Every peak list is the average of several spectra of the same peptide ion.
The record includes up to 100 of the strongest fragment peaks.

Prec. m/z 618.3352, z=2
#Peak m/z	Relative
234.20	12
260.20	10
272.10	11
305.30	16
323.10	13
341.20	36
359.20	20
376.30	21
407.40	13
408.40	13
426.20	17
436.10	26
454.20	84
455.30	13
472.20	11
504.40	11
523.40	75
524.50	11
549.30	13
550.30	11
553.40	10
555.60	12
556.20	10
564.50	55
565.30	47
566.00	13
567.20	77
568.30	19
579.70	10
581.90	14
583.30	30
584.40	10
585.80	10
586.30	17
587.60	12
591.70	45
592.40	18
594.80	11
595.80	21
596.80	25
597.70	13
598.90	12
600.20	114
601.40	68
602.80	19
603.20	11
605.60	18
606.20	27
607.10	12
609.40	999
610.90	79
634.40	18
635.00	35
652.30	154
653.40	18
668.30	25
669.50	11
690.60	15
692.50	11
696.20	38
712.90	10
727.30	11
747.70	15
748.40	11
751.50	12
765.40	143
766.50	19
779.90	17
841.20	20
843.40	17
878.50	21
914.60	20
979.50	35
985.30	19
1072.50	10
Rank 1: QQTLLEFAASK, secure
Modified residues: none; Molecular formula: C55H90N14O18; Theoretical neutral mass: 1234.6558 Da; Bonds covered: 6 of 10; Species: Schizosaccharomyces pombe; Stretches of unproven order: A8-K11
Matched peaks:
376.30 y(4)
523.40 y(5)
652.30 y(6)
765.40 y(7)
878.50 y(8)
979.50 y(9)
359.20 y(4)-17
341.20 b(3)-17
454.20 b(4)-17
609.40 precursor-18^2+
455.30 b(4)-17 iso1
524.50 y(5) iso1
653.40 y(6) iso1
766.50 y(7) iso1

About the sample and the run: organism=Schizosaccharomyces pombe. The experiment used CID for fragmentation. MS2 resolution: low (0.5 m/z tolerance).